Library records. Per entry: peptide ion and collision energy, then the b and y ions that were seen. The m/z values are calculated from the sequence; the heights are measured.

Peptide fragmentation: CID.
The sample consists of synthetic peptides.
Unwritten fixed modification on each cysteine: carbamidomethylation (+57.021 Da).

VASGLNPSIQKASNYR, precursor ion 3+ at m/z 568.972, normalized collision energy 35
171.113:20 (b2)
428.250:20 (b5)
542.293:20 (b6)
582.312:110 (y10++)
583.830:20 (b12++)
610.294:10 (y5)
639.346:190 (b7)
695.875:60 (y12++)
724.386:110 (y13++)
767.902:999 (y14++)
803.421:100 (y15++)

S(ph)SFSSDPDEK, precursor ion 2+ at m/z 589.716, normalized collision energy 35
255.038:50 (b2)
276.155:140 (y2)
345.651:100 (y6++)
389.167:10 (y7++)
391.182:160 (y3)
402.106:669 (b3)
462.701:180 (y8++)
488.235:839 (y4)
489.138:599 (b4)
506.217:20 (y9++)
576.170:110 (b5)
603.262:460 (y5)
690.294:519 (y6)
691.197:450 (b6)
777.326:999 (y7)
788.250:30 (b7)
903.277:60 (b8)
924.395:120 (y8)
1032.319:120 (b9)

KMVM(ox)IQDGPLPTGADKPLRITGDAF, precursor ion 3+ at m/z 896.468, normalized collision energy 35
359.211:24 (b3)
495.274:24 (y9++)
506.247:12 (b4)
508.749:12 (b9++)
510.219:24 (y5)
559.322:200 (y10++)
565.291:12 (b10++)
613.817:24 (b11++)
616.835:12 (y11++)
619.331:71 (b5)
652.354:35 (y12++)
680.865:47 (y13++)
692.852:12 (b13++)
728.370:24 (b14++)
731.388:71 (y14++)
747.389:71 (b6)
779.405:35 (y7)
779.915:458 (y15++)
785.884:35 (b15++)
836.457:24 (y16++)
849.931:24 (b16++)
862.416:458 (b7)
884.983:47 (y17++)
913.494:999 (y18++)
919.438:106 (b8)
971.007:212 (y19++)
989.541:623 (y9)
1016.490:12 (b9)
1033.050:24 (b19++)
1035.037:94 (y20++)
1089.592:59 (b20++)
1091.579:200 (y21++)
1117.636:188 (y10)
1129.574:423 (b10)
1140.116:24 (b21++)
1165.096:141 (y22++)
1214.631:165 (y23++)
1226.140:24 (b23++)
1226.627:35 (b11)
1232.663:82 (y11)
1261.659:35 (b24++)
1280.151:176 (y24++)
1303.700:35 (y12)
1327.675:35 (b12)
1360.722:71 (y13)
1455.733:24 (b14)
1461.770:24 (y14)
1558.822:129 (y15)
1570.760:82 (b15)
1825.981:24 (y18)

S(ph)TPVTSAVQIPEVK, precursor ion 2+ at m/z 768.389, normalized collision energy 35
246.181:50 (y2)
375.224:20 (y3)
465.174:20 (b4)
472.277:999 (y4)
566.222:20 (b5)
585.361:190 (y5)
634.366:729 (y12++)
653.254:20 (b6)
713.419:180 (y6)
724.291:10 (b7)
812.488:160 (y7)
883.525:90 (y8)
951.418:30 (b9)
970.557:150 (y9)
1064.502:230 (b10)
1071.604:160 (y10)
1170.673:60 (y11)
1267.726:20 (y12)
1290.598:10 (b12)
1389.666:20 (b13)

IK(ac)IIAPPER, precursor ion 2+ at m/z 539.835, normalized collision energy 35
175.119:20 (y1)
255.686:20 (b4++)
284.197:629 (b2)
285.156:40 (y5++)
397.281:659 (b3)
398.240:60 (y7++)
401.214:30 (y3)
452.779:20 (b8++)
483.293:110 (y8++)
498.267:909 (y4)
510.365:270 (b4)
569.304:440 (y5)
581.402:509 (b5)
678.455:20 (b6)
682.388:749 (y6)
795.472:999 (y7)
904.550:50 (b8)

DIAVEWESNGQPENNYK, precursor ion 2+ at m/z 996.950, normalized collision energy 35
399.224:20 (b4)
424.219:20 (y3)
528.266:30 (b5)
538.262:60 (y4)
714.346:50 (b6)
764.357:999 (y6)
843.388:120 (b7)
847.376:30 (y14++)
882.895:20 (y15++)
892.416:30 (y7)
930.420:60 (b8)
949.437:100 (y8)
1044.463:40 (b9)
1063.480:50 (y9)
1101.485:70 (b10)
1150.512:160 (y10)
1229.543:539 (b11)
1279.555:70 (y11)
1455.639:30 (b13)
1465.634:70 (y12)
1569.682:20 (b14)
1594.677:40 (y13)
1683.724:20 (b15)
1846.788:20 (b16)

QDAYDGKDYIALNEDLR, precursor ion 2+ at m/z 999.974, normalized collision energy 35
288.203:150 (y2)
315.130:10 (b3)
403.230:40 (y3)
478.193:10 (b4)
532.273:50 (y4)
593.220:60 (b5)
646.315:260 (y5)
650.242:40 (b6)
675.357:20 (y11++)
703.867:639 (y12++)
759.400:220 (y6)
761.381:130 (y13++)
778.337:30 (b7)
830.437:639 (y7)
842.912:80 (y14++)
856.376:20 (b15++)
878.431:999 (y15++)
893.364:40 (b8)
935.945:60 (y16++)
943.521:230 (y8)
1056.427:20 (b9)
1106.584:400 (y9)
1169.511:70 (b10)
1221.611:400 (y10)
1240.548:30 (b11)
1349.706:40 (y11)
1353.632:50 (b12)
1406.727:370 (y12)
1467.675:10 (b13)
1521.754:70 (y13)
1684.818:10 (y14)
1711.745:120 (b15)
1824.829:10 (b16)